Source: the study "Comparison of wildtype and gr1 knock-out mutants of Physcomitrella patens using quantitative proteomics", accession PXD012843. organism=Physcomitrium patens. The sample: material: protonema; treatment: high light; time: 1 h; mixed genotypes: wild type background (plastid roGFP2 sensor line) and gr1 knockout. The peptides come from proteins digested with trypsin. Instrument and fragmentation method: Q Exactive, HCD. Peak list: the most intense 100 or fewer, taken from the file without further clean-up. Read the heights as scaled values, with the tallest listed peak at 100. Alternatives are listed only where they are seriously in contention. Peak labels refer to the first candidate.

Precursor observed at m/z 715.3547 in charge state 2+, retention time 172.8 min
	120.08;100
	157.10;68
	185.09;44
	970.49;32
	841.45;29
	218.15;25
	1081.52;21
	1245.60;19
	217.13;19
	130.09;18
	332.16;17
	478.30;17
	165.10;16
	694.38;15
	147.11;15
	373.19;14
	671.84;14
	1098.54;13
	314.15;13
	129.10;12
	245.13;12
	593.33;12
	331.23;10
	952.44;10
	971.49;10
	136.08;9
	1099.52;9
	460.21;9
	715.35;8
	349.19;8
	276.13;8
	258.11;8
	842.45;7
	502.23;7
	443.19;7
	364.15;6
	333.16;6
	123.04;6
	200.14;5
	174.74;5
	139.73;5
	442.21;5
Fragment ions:
147.11: y1
218.15: y2
331.23: y3
478.30: y4
593.33: y5
694.38: y6
841.45: y7
970.49: y8
1098.54: y9
1245.60: y10
671.84: y11++
185.09: b2
332.16: b3
460.21: b4
129.10: y1-H2O
130.09: y1-NH3
200.14: y2-H2O
1081.52: y9-NH3
314.15: b3-H2O
442.21: b4-H2O
443.19: b4-NH3
157.10: a2
715.35: parent++
217.13: internal PF-CO
245.13: internal PF
258.11: internal QE
276.13: internal FQ
364.15: internal FTD
373.19: internal PFQ
502.23: internal PFQE
120.08: immonium F
333.16: b3 13C
842.45: y7 13C
971.49: y8 13C
Putative peptide: SPFQEFTDFLAK
Estimated confidence: firm
Next best: n/a
Mods: none | Precursor error: +1.6 ppm | Bonds covered: 11 of 11 | Residues the ladder does not order: none